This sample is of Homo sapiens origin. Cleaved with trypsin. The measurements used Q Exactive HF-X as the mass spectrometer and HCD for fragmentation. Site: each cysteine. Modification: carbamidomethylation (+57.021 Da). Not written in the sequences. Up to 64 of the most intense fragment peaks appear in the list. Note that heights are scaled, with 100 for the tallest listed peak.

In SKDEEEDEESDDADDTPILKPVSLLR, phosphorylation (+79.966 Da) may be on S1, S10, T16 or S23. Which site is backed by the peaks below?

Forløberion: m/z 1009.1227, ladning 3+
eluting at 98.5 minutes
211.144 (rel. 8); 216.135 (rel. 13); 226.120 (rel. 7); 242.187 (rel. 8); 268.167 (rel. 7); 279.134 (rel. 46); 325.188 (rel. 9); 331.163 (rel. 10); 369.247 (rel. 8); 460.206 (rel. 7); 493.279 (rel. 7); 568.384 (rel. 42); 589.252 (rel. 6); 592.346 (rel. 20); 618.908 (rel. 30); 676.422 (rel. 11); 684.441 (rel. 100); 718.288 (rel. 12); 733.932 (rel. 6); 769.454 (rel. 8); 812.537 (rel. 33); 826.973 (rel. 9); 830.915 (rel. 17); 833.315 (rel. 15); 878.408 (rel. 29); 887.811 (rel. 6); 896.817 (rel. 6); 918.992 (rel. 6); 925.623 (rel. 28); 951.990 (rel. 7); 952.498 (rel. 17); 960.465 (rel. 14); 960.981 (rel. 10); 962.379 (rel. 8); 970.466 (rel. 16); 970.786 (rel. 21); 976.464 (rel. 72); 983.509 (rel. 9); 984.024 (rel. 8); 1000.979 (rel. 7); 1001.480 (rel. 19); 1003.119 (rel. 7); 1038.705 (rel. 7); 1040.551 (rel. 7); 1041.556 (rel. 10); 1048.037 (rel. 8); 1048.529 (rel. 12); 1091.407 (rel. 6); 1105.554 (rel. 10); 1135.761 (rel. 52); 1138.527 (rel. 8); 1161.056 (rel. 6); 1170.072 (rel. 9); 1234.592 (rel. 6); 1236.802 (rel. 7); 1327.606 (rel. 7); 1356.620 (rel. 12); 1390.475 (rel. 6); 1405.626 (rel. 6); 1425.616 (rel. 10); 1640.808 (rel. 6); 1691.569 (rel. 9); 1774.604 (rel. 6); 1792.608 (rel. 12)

It sits on S10: SKDEEEDEES(+79.97)DDADDTPILKPVSLLR. Compatible with y11^2 at 618.908, y12^2 at 676.422 and y15^2 at 826.973: S10. Not compatible: T16. The signal assigned to b2 at 216.135, b6 at 718.288 and b7 at 833.315 is compatible with S10 and not with S1. When tested against y10^2 at 568.384, y6 at 684.441 and y10 at 1135.761, the placement at S10 holds and the placement at S23 does not.

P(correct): 99%
Marked peaks:
- internal-PI, 211.144
- b2, 216.135
- internal-LK, 242.187
- b3, 331.163
- b4, 460.206
- y10^2, 568.384
- b5, 589.252
- y11^2, 618.908
- y12^2, 676.422
- y6, 684.441
- b6, 718.288
- y13^2, 733.932
- y14^2, 769.454
- y7, 812.537
- y15^2, 826.973
- b7, 833.315
- b16-98^2, 896.817
- y17-98^2, 918.992
- y8, 925.623
- prec-98^3, 976.464
- y18-98^2, 983.509
- prec-18^3, 1003.119
- y9, 1038.705
- y19-98^2, 1048.037
- y19-98^2+i, 1048.529
- b9, 1091.407
- y20-98^2, 1105.554
- y10, 1135.761
- y21-98^2, 1170.072
- y22-98^2, 1234.592
- y11, 1236.802
- y24-98^2, 1356.620
- b12-98, 1390.475
- y24^2, 1405.626
- b15-98, 1691.569
- b16-98, 1792.608